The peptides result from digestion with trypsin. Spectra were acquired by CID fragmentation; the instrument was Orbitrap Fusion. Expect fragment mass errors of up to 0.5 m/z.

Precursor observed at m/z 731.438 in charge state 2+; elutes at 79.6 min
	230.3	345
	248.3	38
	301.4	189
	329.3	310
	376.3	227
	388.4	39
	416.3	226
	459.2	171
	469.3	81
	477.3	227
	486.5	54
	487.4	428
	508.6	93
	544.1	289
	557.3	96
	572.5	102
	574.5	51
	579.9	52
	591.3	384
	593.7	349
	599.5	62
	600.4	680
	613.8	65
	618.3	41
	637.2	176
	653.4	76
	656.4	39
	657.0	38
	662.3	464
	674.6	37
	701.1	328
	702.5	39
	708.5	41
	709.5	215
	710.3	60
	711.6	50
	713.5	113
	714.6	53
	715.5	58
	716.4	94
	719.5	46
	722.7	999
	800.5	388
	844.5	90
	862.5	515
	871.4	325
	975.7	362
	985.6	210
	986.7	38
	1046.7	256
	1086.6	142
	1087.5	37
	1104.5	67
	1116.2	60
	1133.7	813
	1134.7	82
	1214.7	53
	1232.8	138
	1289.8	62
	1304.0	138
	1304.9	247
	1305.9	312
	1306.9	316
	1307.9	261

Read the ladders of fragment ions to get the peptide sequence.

A neutral mass of 1460.861 Da follows from the precursor at m/z 731.438 with charge 2+.

With water plus a proton (19.018) as the starting point, the y ladder from the C-terminus reads:
y1 376.3: +357.3 = K(+229.16)
y2 477.3: +101.0 = T
y3 591.3: +114.0 = N
y4 662.3: +71.0 = A
y6 862.5: +200.2 = tentatively A + E, or L/I + S, or T + V, order unknown
y7 975.7: +113.2 = L/I
y8 1046.7: +71.0 = A
y9 1133.7: +87.0 = S
Subtract the last y ion from the whole peptide (MH+): 328.2 = V with the terminal +229.16

Stepping through the b ions from the N-terminus, beginning from a proton (1.007):
b1 329.3: +328.3 = V with the terminal +229.16
b2 416.3: +87.0 = S
b3 487.4: +71.1 = A
b4 600.4: +113.0 = L/I
b6 800.5: +200.1 = tentatively A + E, or L/I + S, or T + V, order unknown
b7 871.4: +70.9 = A
b8 985.6: +114.2 = N
b9 1086.6: +101.0 = T
What remains between the final b ion and the whole peptide (MH+, less water)? 357.3 = K(+229.16)

Combined: (tmt)-VSAL<gap 200.1>ANTK(tmt). These steps give only the mass of each gap. Read L as L or I.

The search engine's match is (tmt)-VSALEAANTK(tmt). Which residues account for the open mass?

The gap of 200.1 is EA, calculated 200.080.
The peptide's calculated mass is 1460.860 Da.

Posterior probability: 0.99
Labelled peaks:
* 722.7 = p-H2O^2
* 1133.7 = y9
* 600.4 = b4
* 862.5 = y6
* 662.3 = y4
* 487.4 = b3
* 800.5 = b6
* 591.3 = y3
* 975.7 = y7
* 871.4 = b7
* 329.3 = b1
* 1046.7 = y8
* 477.3 = y2
* 376.3 = y1
* 416.3 = b2
* 985.6 = b8
* 301.4 = a1
* 459.2 = a3 or y2-H2O
* 1086.6 = b9
* 572.5 = a4
* 716.4 = y5-NH3
* 844.5 = y6-H2O
* 1134.7 = y9 iso1
* 469.3 = b3-H2O
* 715.5 = y5-H2O
* 388.4 = a2
* 986.7 = b8 iso1
* 1087.5 = b9 iso1